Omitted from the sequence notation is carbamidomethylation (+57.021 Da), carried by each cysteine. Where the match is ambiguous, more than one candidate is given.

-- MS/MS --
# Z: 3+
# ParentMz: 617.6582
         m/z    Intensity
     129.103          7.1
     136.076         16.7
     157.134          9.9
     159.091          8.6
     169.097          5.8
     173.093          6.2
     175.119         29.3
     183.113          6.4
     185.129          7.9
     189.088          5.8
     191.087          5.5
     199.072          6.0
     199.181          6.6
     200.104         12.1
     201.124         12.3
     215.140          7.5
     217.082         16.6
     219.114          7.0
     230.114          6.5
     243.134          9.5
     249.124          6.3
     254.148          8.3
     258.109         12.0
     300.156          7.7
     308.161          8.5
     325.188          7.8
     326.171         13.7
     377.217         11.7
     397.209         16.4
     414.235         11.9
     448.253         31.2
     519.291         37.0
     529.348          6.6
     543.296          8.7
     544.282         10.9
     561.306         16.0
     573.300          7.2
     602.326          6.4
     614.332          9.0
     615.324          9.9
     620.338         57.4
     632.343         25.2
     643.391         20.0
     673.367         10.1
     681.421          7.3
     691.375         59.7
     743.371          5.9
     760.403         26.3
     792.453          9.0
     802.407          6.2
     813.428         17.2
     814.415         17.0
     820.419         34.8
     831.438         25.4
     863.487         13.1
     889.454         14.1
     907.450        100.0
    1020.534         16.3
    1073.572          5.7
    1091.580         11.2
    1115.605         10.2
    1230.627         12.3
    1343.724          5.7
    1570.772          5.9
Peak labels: 175.119 = y1 +R, 377.217 = y3 +TT, 448.253 = y4 +A, 519.291 = y5 +A, 620.338 = y6 +T, 691.375 = y7 +A, 820.419 = y8 +E, 907.450 = y9 +S, 1020.534 = y10 +L, 1091.580 = y11 +A, 230.114 = b2 +QT, 414.235 = b4 +LA, 561.306 = b5 +F, 632.343 = b6 +A, 760.403 = b7 +Q, 831.438 = b8 +A, 602.326 = y6-H2O, 673.367 = y7-H2O, 802.407 = y8-H2O, 1073.572 = y11-H2O, 325.188 = b3-H2O, 326.171 = b3-NH3, 397.209 = b4-NH3, 543.296 = b5-H2O, 544.282 = b5-NH3, 614.332 = b6-H2O, 743.371 = b7-NH3, 813.428 = b8-H2O, 814.415 = b8-NH3, 157.134 = internal-LA-CO, 173.093 = internal-AT, 183.113 = internal-LS-H2O, 185.129 = internal-LA, 189.088 = internal-SE-CO, 199.072 = internal-SE-H2O, 200.104 = internal-AQ, 201.124 = internal-LS, 215.140 = internal-TL, 217.082 = internal-SE, 219.114 = internal-AF
Ranked matches:
* QTLAFAQALSEATAATTR [0.99]
Mods: none | Calculated monoisotopic mass: 1849.9534 Da | Mass error: -0.3 ppm | Intensity explained: 77% | Backbone bonds with an ion: 14 of 17 | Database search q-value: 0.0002 | From protein: Phosphodiesterase (SRIMR7_09980, A0ABY3YXC0) | Residues: 178-195 | Neutral mass: 1849.953 Da

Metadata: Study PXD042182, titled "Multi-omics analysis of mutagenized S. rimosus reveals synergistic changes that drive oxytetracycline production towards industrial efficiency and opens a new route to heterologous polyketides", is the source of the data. Sample organism: Streptomyces rimosus subsp. rimosus. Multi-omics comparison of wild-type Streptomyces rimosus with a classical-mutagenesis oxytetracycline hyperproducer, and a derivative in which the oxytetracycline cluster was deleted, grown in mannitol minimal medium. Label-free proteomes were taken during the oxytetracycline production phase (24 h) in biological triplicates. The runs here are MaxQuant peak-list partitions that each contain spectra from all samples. Sample details: material: cells. Digestion: trypsin. MS used: Q Exactive HF. Charge deconvolution was applied to those fragments whose charge was readable.